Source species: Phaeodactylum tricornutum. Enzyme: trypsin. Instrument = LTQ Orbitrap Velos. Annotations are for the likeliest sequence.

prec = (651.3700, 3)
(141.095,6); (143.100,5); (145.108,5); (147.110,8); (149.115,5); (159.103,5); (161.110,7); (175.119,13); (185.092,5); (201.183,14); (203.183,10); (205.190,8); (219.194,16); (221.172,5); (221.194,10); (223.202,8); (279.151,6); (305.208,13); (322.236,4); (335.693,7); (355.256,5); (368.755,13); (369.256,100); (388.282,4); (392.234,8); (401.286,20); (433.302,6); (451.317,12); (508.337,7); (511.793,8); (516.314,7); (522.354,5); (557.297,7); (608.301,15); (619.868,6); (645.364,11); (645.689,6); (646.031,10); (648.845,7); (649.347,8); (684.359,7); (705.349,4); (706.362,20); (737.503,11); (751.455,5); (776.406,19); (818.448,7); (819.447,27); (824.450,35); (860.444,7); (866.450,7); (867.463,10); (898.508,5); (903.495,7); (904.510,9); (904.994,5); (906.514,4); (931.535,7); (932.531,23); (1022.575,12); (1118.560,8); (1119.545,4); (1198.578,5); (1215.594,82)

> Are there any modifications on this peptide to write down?
Yes. What should be reported: an iTRAQ 8-plex tag on the N-terminus and an iTRAQ 8-plex tag on K1.

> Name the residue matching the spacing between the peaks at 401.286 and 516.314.
gap=115.028; residue=aspartate (D); residue mass=115.027

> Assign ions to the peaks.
[(175.119, "y1"), (401.286, "y3"), (516.314, "y4"), (645.364, "y5"), (860.444, "y8"), (1215.594, "y12"), (608.301, "y12^2"), (737.503, "b1"), (369.256, "b1^2"), (776.406, "b10^2"), (1198.578, "y12-NH3"), (824.450, "b11-NH3^2"), (645.689, "parent-NH3^3")]

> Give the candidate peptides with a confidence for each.
[iTRAQ8plex]-K[iTRAQ8plex]PGSNGSAEDLLR
ID confidence: high, 99%

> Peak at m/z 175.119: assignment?
It is y1 at m/z 175.119: the last residue (R), charge 1+.